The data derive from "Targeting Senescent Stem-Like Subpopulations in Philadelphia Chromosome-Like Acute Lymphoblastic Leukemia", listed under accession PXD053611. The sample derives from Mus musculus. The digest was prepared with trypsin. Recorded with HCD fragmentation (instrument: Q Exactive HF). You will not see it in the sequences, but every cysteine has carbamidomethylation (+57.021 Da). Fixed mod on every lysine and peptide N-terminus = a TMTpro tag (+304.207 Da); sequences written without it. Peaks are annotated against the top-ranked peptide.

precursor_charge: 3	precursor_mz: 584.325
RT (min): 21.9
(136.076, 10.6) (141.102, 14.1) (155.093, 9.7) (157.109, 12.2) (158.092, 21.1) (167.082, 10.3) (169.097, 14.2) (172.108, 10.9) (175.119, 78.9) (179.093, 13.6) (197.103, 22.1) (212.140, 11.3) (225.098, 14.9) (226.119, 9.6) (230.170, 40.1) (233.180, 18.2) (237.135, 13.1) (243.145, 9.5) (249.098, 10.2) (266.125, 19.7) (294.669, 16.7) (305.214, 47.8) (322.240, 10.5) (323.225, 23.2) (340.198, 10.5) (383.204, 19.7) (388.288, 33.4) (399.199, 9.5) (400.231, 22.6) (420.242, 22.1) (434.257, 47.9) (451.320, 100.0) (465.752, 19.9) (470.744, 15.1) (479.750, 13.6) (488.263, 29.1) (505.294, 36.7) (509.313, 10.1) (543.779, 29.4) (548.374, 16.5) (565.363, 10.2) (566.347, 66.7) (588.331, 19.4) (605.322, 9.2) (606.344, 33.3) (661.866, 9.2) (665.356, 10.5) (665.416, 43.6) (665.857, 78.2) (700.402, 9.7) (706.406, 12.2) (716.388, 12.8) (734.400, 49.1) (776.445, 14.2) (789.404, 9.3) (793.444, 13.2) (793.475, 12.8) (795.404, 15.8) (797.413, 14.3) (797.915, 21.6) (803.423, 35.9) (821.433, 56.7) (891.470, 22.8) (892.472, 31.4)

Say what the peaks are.
451.320 y1+, 566.347 y2+, 665.416 y3+, 793.475 y4+, 434.257 b1+, 505.294 b2+, 606.344 b3+, 734.400 b4+, 821.433 b5+, 479.750 b6++, 543.779 b7++, 776.445 y4-NH3+, 588.331 b3-H2O+, 716.388 b4-H2O+, 803.423 b5-H2O+, 470.744 b6-H2O++, 706.406 a4+, 305.214 whole tag

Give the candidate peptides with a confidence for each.
EATQSHQVDK (99%)

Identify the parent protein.
ATPase family AAA domain-containing protein 5 (Atad5, Q4QY64), residues 1160 to 1169.

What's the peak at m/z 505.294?
m/z 505.294 corresponds to b2+, i.e. the first 2 residues (EA), charge 1+.

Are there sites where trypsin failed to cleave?
No site was missed.

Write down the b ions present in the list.
b1, b2, b3, b4, b5, b6 and b7.